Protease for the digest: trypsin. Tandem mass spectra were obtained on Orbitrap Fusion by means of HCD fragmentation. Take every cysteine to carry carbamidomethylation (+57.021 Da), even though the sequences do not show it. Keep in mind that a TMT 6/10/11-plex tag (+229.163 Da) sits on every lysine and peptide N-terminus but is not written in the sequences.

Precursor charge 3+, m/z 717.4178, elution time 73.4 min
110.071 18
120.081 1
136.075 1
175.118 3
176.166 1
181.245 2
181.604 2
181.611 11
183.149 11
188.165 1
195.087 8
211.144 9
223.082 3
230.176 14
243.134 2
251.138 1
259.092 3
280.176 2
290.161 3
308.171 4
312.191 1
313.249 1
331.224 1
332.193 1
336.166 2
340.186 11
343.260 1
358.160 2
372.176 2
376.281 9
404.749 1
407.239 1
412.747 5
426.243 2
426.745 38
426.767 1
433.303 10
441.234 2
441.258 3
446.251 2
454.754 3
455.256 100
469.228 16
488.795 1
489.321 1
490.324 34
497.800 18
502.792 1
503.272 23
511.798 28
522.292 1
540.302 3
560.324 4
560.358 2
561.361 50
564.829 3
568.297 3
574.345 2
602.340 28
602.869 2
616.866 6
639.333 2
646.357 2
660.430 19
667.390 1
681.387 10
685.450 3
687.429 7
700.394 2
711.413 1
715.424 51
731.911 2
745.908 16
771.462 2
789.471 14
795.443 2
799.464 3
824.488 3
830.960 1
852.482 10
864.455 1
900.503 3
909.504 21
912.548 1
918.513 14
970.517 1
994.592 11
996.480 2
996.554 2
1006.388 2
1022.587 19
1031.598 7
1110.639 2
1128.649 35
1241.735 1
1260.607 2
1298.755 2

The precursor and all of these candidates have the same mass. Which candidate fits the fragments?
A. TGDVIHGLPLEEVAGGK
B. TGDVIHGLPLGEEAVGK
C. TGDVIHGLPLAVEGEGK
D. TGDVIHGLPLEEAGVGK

Answer: A
Tally of matched b and y ions: 29 for A, 21 for B, 21 for C and 25 for D.

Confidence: 0.99
Marked peaks: b(7)(2+) = 455.26, b(5) = 715.42, y(4) = 561.36, b(6)(2+) = 426.75, y(9) = 1128.65, y(3) = 490.32, b(8)(2+) = 511.80, b(4) = 602.34, b(3) = 503.27, b(7) = 909.50, b(8) = 1022.59, y(5) = 660.43, Imm-H = 110.07, b(12)(2+) = 745.91, int. PLEE = 469.23, y(7) = 918.51, y(6) = 789.47, int. PLE = 340.19, int. LP-CO = 183.15, a(8) = 994.59, b(11)(2+) = 681.39, y(2) = 433.30, b(6) = 852.48, int. LP = 211.14, y(1) = 376.28, int. HG = 195.09, y(8) = 1031.60, a(5) = 687.43, b(10)(2+) = 616.87, b(9)(2+) = 560.32, int. IHG = 308.17, y(7)-H2O = 900.50, int. PLEEV = 568.30, y(9)(2+) = 564.83, int. EE = 259.09, y(14)(2+) = 824.49, y(6)-H2O = 771.46, b(13)(2+) = 795.44, y(11) = 1298.76, a(4) = 574.35, int. LEE = 372.18, int. LE = 243.13, int. PLEEVA = 639.33, y(9)-H2O = 1110.64, int. EEV = 358.16, b(7)-H2O(2+) = 446.25, y(10) = 1241.74, b(8)-H2O(2+) = 502.79, b(1) = 331.22, int. VIHG = 407.24, b(14)(2+) = 830.96, p-H2O(3+) = 711.41